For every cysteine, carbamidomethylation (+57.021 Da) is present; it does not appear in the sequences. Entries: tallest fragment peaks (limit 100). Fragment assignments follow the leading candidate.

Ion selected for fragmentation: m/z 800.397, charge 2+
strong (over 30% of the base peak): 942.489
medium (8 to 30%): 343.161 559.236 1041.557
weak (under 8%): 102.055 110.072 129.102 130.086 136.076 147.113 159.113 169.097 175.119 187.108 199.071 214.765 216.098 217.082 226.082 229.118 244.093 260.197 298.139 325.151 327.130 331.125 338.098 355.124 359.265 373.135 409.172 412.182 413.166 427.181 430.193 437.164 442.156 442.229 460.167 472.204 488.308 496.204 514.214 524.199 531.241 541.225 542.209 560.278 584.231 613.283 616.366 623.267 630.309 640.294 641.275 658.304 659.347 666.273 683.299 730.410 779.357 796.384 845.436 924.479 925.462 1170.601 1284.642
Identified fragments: nothing assigned
Peptide call: no reliable match
Precursor neutral mass: 1598.779 Da

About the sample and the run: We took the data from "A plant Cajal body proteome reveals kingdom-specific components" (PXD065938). The sample derives from Nicotiana benthamiana. Sample conditions: material: leaf; extract: streptavidin-enriched biotinylated proteins; treatment: biotin labelling; method: Q Exactive HF, top7; pooled peak list. The protease used was trypsin. Charge deconvolution was applied to those fragments whose charge was readable.